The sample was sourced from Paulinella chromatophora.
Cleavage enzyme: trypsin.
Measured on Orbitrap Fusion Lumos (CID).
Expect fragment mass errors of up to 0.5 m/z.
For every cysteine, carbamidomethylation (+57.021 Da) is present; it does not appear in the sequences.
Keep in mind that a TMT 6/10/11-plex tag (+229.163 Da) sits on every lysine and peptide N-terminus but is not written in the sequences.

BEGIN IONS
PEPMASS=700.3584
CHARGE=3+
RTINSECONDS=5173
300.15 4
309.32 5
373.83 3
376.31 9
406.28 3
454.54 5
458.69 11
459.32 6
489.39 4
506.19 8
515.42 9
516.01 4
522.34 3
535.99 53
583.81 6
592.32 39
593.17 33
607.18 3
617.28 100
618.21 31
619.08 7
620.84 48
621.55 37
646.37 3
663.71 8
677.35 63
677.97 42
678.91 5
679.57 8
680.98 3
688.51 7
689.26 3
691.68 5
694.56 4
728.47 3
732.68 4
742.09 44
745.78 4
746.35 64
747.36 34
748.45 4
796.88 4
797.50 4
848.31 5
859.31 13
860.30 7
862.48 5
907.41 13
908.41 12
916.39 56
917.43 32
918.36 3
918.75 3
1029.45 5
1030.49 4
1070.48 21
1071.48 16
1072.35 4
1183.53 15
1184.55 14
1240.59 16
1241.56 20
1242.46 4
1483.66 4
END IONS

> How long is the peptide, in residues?
Residue count: 17.

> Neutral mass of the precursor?
Neutral mass = 3 × (m/z − 1.00728) = 2098.053 Da.

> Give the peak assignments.
406.28 [y4], 617.28 [y6], 309.32 [y6²⁺], 746.35 [y7], 373.83 [y7²⁺], 859.31 [y8], 916.39 [y9], 458.69 [y9²⁺], 1029.45 [y10], 515.42 [y10²⁺], 797.50 [y15²⁺], 607.18 [b3], 907.41 [b6], 1070.48 [b7], 1183.53 [b8], 592.32 [b8²⁺], 1240.59 [b9], 620.84 [b9²⁺], 677.35 [b10²⁺], 742.09 [b11²⁺], 646.37 [b4-H2O], 506.19 [b2 or y10-H2O²⁺], 618.21 [y6 iso1], 747.36 [y7 iso1], 860.30 [y8 iso1], 917.43 [y9 iso1], 1030.49 [y10 iso1], 1071.48 [b7 iso1]

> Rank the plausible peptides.
YLTGDQYLGIEPNSSGR
Match confidence: almost certain, 99%

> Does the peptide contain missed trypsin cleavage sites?
The peptide contains none.

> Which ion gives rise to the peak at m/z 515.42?
What appears at m/z 515.42 is y10²⁺, namely the last 10 residues (LGIEPNSSGR), charge 2+.